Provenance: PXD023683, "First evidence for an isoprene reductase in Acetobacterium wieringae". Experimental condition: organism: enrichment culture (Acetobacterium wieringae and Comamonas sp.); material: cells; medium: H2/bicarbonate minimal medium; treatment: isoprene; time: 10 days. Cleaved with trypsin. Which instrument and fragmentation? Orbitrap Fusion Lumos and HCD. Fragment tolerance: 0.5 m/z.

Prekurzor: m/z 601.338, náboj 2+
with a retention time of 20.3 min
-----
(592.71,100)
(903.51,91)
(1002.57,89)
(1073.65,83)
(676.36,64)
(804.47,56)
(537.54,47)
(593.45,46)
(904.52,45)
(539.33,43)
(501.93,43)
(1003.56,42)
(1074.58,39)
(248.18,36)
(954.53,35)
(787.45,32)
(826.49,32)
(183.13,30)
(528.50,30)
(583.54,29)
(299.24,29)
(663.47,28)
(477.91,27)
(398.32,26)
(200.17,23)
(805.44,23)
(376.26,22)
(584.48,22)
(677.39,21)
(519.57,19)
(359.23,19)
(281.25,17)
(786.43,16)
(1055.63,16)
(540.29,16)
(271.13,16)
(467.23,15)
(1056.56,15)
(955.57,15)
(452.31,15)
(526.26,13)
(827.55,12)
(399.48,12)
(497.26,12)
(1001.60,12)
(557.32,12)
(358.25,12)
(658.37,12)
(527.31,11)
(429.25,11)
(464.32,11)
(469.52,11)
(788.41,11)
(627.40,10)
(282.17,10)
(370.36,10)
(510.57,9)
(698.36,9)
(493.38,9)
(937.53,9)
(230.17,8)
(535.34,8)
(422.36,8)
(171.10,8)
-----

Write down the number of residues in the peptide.
The peptide has 10 residues.

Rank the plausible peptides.
KAVVQHYQTK
Estimated confidence: very high, 99%
Alternative assignments: n/a

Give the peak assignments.
183.13 b2-NH3, 200.17 b2, 230.17 y2-H2O, 248.18 y2, 281.25 b3-H2O, 299.24 b3, 358.25 y3-H2O, 359.23 y3-NH3, 370.36 a4, 376.26 y3, 398.32 b4, 452.31 y7^2, 477.91 b8^2, 501.93 y8^2, 526.26 b5, 528.50 b9^2 or y9-H2O^2, 537.54 y9^2, 539.33 y4, 540.29 y4 M+1, 592.71 prec-H2O^2, 658.37 y5-H2O, 663.47 b6, 676.36 y5, 677.39 y5 M+1, 786.43 y6-H2O, 804.47 y6, 805.44 y6 M+1, 826.49 b7, 827.55 b7 M+1, 903.51 y7, 904.52 y7 M+1, 937.53 b8-NH3, 954.53 b8, 955.57 b8 M+1, 1002.57 y8, 1003.56 y8 M+1, 1055.63 b9, 1073.65 y9, 1074.58 y9 M+1

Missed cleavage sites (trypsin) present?
Number missed: 1, directly after K1.